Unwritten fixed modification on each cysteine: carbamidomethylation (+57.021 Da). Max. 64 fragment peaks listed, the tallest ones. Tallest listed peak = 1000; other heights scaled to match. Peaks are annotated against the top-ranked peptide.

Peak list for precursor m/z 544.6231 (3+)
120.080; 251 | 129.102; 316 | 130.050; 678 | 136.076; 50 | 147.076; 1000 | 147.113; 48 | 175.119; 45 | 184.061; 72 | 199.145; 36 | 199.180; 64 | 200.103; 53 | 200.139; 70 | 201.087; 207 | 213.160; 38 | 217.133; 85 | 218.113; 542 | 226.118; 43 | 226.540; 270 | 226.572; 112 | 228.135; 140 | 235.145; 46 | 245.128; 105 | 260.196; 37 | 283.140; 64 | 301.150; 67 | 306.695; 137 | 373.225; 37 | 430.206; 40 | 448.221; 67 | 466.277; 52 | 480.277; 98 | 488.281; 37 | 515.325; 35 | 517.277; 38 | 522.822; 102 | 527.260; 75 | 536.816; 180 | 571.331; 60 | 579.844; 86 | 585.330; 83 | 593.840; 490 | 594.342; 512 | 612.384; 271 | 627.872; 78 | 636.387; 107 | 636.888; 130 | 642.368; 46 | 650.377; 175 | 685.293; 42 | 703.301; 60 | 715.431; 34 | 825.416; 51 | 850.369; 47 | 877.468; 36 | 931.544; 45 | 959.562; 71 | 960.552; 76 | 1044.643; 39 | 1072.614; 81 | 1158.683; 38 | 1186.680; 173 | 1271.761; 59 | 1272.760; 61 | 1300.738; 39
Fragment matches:
612.384 → y5
120.080 → Imm-F
306.695 → y5++
703.301 → b6
850.369 → b7
175.119 → y1
685.293 → b6-H2O
515.325 → y4
Candidate sequences: {"SHTETFFAVPQVLR": "high"}
Modified residues: none
Molecular formula: C75H114N20O21
Theoretical neutral mass: 1630.8467 Da
Matched intensity: 11%
Source protein: DNA polymerase III PolC-type (polC, H9UEM6)
Location: 598-611
Protein's organism: Fervidobacterium pennivorans
Order not shown by the fragments: S1-F6, A8-V9, Q11-L13

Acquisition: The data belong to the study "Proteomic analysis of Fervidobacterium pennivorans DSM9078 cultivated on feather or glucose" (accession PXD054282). The sample is from Fervidobacterium pennivorans DSM 9078. Proteins were extracted by bead-beating, briefly run into SDS-PAGE as a single band, alkylated and digested with trypsin. Peptides were analysed on an Orbitrap Exploris 480 in data-dependent mode and quantified by spectral counting. Sample details: strain: DSM 9078; genome: CP003260. Protease: trypsin. The instrument in this experiment was Orbitrap Exploris 480.